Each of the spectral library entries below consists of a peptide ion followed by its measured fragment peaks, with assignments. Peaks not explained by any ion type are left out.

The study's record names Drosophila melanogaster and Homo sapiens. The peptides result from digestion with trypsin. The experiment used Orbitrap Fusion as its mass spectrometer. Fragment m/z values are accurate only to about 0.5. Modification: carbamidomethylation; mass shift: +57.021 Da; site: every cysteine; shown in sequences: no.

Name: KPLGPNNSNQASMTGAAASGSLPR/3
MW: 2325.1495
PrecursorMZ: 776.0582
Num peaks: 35
226.08 10 b2
255.05 16 y2-NH3
272.13 26 y2
339.19 9 b3
385.11 9 y3
396.14 7 b4
472.13 9 y4
494.22 7 y11^2+
525.93 22 b10^2+
529.22 40 y5
530.23 11 y5 M+1
598.24 7 y6-H2O
616.22 66 y6
617.21 21 y6 M+1
687.24 65 y7
688.18 18 y7 M+1
721.26 9 b7
740.31 24 y8-H2O or b15-H2O^2+
749.74 16 b15^2+
758.27 70 y8
759.22 24 y8 M+1
784.78 10 b16^2+
808.35 9 b8
829.33 29 y9
830.24 11 y9 M+1
886.32 100 y10
887.31 23 y10 M+1
922.29 13 b9
987.33 58 y11
988.34 22 y11 M+1
1050.44 10 b10
1118.43 15 y12
1119.47 12 y12 M+1
1121.40 12 b11
1205.46 18 y13
Confidence in the match: 0.99